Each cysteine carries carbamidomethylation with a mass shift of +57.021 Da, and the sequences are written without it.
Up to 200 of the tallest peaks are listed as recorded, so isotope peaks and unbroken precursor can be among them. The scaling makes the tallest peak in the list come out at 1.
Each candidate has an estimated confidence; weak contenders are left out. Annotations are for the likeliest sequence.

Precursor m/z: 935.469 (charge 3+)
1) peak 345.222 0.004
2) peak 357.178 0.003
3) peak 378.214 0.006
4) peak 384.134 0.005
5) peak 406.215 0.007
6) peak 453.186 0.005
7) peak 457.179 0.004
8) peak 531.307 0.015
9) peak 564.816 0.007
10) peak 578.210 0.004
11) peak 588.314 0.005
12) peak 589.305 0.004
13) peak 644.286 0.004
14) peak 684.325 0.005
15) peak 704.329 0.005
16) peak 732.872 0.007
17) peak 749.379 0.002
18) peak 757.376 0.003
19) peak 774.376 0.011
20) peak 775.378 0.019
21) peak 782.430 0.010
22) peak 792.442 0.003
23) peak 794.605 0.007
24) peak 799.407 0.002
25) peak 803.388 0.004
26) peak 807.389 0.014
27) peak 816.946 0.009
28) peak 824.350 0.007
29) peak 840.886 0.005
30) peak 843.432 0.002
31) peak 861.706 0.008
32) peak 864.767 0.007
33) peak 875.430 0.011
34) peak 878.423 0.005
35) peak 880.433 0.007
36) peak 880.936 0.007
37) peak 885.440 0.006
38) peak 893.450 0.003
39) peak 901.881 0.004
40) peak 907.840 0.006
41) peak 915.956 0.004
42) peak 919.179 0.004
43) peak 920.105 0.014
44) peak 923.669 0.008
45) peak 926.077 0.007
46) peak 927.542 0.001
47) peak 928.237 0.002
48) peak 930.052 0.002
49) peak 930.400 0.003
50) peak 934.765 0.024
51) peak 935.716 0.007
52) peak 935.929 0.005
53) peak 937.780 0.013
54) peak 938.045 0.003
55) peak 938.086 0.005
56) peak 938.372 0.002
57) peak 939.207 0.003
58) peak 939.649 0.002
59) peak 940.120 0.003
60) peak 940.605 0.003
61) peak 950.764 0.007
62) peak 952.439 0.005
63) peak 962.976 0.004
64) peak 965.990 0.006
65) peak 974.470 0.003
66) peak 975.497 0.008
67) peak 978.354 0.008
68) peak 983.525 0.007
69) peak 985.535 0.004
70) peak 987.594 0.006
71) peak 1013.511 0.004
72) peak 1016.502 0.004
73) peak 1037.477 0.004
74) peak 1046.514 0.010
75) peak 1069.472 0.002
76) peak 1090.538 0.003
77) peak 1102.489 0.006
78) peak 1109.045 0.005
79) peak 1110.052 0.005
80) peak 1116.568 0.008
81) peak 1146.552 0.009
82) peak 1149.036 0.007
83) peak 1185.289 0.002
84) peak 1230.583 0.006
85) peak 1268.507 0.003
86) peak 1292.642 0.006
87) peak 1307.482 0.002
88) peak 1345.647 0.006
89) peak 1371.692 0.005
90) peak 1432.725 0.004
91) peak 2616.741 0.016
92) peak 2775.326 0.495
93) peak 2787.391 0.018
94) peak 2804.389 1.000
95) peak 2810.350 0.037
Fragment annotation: 345.222 y_3, 531.307 b_5, 564.816 b_10 2+, 588.314 y_6, 774.376 y_8, 875.430 y_9, 880.433 b_16 2+, 880.936 b_16 2+ iso1, 915.956 b_17 2+, 1109.045 b_21 2+, 1116.568 y_12, 1230.583 y_13, 2804.389 prec
Sequences that fit:
* GFAVRPFKPQNMSNNAAVTADGGEIGR - tentative, 60%

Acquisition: Material from Caulobacter vibrioides NA1000 was analysed. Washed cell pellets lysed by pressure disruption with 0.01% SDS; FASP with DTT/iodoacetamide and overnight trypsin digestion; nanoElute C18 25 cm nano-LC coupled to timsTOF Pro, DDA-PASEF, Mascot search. Sample conditions: strain: NA1000; material: whole cells. Cleavage enzyme: trypsin. The mass spectrometer was timsTOF Pro.